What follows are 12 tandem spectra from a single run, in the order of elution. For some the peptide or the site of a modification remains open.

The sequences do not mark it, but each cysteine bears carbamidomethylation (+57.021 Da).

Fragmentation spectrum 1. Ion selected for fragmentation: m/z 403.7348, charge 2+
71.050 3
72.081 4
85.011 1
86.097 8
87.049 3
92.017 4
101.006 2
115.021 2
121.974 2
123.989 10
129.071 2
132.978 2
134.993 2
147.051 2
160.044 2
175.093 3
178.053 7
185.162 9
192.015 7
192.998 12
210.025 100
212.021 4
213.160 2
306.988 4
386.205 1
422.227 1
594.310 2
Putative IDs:
1. LVATTSSK (0.90)
Explained intensity: 13%
Organism: Streptococcus pneumoniae
Order not fixed by the main ion series: L1-V2, A3-T4, T5-K8
Peaks accounted for: 72.081 is immonium V; 86.097 is immonium L/I; 185.162 is a2; 213.160 is b2; 422.227 is y4; 594.310 is y6

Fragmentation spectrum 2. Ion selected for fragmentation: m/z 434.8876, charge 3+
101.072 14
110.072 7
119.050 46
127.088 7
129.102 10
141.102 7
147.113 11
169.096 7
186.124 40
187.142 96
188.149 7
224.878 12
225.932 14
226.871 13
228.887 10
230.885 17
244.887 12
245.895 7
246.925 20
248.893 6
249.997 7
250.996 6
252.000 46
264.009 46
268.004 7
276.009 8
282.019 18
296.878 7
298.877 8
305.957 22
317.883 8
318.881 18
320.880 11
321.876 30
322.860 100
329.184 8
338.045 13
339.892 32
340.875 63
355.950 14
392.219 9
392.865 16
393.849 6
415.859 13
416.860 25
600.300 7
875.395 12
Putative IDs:
1. TLNVGSMAHSTGK (0.90)
Explained intensity: 22%
Organism: Streptococcus pneumoniae
Order not fixed by the main ion series: T1-N3, G5-M7, A8-H9, S10-G12
Peaks accounted for: 110.072 is immonium H; 129.102 is y1-H2O; 147.113 is y1; 186.124 is y2-H2O; 187.142 is a2; 329.184 is b3; 392.219 is y4; 600.300 is y6; 875.395 is y9

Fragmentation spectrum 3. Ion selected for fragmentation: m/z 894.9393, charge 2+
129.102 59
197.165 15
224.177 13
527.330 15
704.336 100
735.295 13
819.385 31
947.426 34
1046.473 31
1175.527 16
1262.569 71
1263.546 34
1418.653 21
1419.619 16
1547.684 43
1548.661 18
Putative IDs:
1. KIEGVSEVQDGGANTER (0.90)
Explained intensity: 62%
Organism: Streptococcus pneumoniae
Order not fixed by the main ion series: K1-I2, G4-V5, Q9-D10, G11-R17
Peaks accounted for: 224.177 is b2-H2O; 704.336 is y7; 947.426 is y9; 1046.473 is y10; 1175.527 is y11; 1262.569 is y12; 1418.653 is y14; 1547.684 is y15

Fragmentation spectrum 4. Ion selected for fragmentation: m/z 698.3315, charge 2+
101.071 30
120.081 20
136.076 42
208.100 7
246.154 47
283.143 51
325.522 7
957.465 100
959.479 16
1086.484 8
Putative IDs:
1. YFQPEQELDAR (0.60)
Peaks accounted for: 101.071 is immonium Q; 120.081 is immonium F; 136.076 is immonium Y; 246.154 is y2; 283.143 is a2; 957.465 is y8

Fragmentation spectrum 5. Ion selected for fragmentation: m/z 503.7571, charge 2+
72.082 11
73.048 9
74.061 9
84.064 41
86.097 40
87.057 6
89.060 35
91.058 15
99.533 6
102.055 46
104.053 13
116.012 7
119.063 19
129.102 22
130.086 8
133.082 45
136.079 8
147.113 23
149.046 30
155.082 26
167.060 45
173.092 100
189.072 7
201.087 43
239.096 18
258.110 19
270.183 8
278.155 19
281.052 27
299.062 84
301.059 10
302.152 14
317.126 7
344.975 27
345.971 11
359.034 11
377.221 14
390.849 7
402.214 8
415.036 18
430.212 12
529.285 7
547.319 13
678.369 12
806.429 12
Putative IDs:
1. AEGAMGLVMK (0.99)
Explained intensity: 42%
Organism: Streptococcus pneumoniae
Order not fixed by the main ion series: A1-E2, M5-L7
Peaks accounted for: 72.082 is immonium V; 86.097 is immonium L/I; 102.055 is immonium E; 104.053 is immonium M; 129.102 is y1-H2O; 130.086 is y1-NH3; 147.113 is y1; 173.092 is a2; 201.087 is b2; 258.110 is b3; 270.183 is internal-GLV; 278.155 is y2; 302.152 is internal-MGL; 317.126 is internal-GAMG; 377.221 is y3; 678.369 is y6; 806.429 is y8

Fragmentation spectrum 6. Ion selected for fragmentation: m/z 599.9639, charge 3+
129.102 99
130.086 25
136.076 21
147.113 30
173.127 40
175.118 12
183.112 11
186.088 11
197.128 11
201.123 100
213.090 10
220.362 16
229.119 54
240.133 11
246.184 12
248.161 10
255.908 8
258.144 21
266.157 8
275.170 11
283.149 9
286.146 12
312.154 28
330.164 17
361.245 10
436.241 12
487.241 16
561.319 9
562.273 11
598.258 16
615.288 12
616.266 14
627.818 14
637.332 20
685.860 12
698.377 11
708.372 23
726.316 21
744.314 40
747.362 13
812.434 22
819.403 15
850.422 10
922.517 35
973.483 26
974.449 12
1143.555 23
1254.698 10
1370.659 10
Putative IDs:
1. EASRGDQIENAAYFVK (0.45)
2. EASRGDQLENAAYFVK (0.45)
Peaks accounted for (first sequence): 129.102 is y1-H2O; 130.086 is y1-NH3; 136.076 is immonium Y; 147.113 is y1; 197.128 is y3++; 246.184 is y2; 598.258 is b6-H2O; 616.266 is b6; 698.377 is y6; 726.316 is b7-H2O; 744.314 is b7; 747.362 is y13-NH3++; 812.434 is y7

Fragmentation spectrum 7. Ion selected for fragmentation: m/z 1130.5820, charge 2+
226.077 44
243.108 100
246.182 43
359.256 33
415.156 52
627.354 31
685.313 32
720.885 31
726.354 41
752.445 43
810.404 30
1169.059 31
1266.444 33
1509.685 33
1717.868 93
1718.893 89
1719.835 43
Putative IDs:
1. NQGDKPGLTNQDLQAGTYLVK (0.60)
Peaks accounted for: 243.108 is b2; 246.182 is y2; 415.156 is b4; 810.404 is b8

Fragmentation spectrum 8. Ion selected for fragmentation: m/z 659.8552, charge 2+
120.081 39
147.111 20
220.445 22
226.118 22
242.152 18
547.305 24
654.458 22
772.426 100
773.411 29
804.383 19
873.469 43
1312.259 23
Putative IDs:
1. AGLGFTPQSALEK (0.90)
Explained intensity: 70%
Organism: Streptococcus pneumoniae
Order not fixed by the main ion series: A1-L3, G4-F5, P7-Q8, S9-E12
Peaks accounted for: 120.081 is immonium F; 147.111 is y1; 226.118 is internal-PQ; 242.152 is b3; 547.305 is y5; 772.426 is y7; 873.469 is y8

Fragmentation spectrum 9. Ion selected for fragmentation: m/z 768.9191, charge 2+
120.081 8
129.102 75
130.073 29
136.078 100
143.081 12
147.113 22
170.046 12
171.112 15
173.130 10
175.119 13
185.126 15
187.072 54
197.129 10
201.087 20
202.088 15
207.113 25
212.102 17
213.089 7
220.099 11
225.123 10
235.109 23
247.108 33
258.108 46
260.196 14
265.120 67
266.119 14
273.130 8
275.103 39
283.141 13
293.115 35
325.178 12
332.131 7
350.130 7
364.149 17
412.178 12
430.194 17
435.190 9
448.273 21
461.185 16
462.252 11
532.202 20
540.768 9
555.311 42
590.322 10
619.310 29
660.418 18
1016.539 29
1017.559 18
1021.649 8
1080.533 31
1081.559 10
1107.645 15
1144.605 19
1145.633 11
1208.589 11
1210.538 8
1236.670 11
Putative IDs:
1. DGKESNFVLVSTLK (0.90)
Explained intensity: 19%
Organism: Streptococcus pneumoniae
Order not fixed by the main ion series: D1-K3, S5-V8, L9-V10, S11-T12
Peaks accounted for: 120.081 is immonium F; 129.102 is y1-H2O; 147.113 is y1; 260.196 is y2; 283.141 is b3-H2O; 412.178 is b4-H2O; 430.194 is b4; 448.273 is y4; 660.418 is y6; 1107.645 is y10; 1236.670 is y11

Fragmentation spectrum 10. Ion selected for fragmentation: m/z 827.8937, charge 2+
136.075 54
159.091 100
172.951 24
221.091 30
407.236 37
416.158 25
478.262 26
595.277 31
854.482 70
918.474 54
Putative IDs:
1. YGTWNDPTELAM(+15.99)LK (0.60)
Peaks accounted for: 136.075 is immonium Y; 159.091 is immonium W; 221.091 is b2; 407.236 is y3; 416.158 is internal-WND; 478.262 is y4

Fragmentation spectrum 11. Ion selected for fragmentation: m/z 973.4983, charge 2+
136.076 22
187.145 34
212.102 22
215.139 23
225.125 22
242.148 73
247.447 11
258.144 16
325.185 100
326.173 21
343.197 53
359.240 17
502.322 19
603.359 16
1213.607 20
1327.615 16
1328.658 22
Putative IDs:
1. LQTIYNGYDFQTILEK (0.90)
Explained intensity: 83%
Organism: Streptococcus pneumoniae
Order not fixed by the main ion series: L1-Q2, I4-N6, G7-Q11, I13-K16
Peaks accounted for: 136.076 is immonium Y; 187.145 is internal-TI-CO; 215.139 is internal-TI; 225.125 is b2-NH3; 242.148 is b2; 258.144 is y2-H2O; 325.185 is b3-H2O; 326.173 is b3-NH3; 343.197 is b3; 502.322 is y4; 603.359 is y5; 1213.607 is y10

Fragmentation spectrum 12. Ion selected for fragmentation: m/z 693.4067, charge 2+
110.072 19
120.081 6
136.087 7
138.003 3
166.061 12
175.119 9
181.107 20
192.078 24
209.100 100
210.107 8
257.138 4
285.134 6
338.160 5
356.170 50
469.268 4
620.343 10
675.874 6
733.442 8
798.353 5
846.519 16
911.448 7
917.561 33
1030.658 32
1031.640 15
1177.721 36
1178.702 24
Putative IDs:
1. AHFIALLFQGLR (0.99)
Explained intensity: 75%
Organism: Streptococcus pneumoniae
Order not fixed by the main ion series: A1-H2, F8-L11
Peaks accounted for: 110.072 is immonium H; 120.081 is immonium F; 175.119 is y1; 181.107 is a2; 209.100 is b2; 257.138 is internal-HF-CO; 285.134 is internal-HF; 338.160 is b3-H2O; 356.170 is b3; 620.343 is y5; 733.442 is y6; 846.519 is y7; 917.561 is y8; 1030.658 is y9; 1177.721 is y10

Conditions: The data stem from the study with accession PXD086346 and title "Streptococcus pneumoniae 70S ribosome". In terms of species, the sample is from Streptococcus pneumoniae TIGR4. Experimental condition: strain: TIGR4; material: purified 70S ribosome; genotype: wild type; extract: in-gel trypsin digest, three gel slices. For digestion, trypsin was used. MS/MS acquired on Q Exactive HF.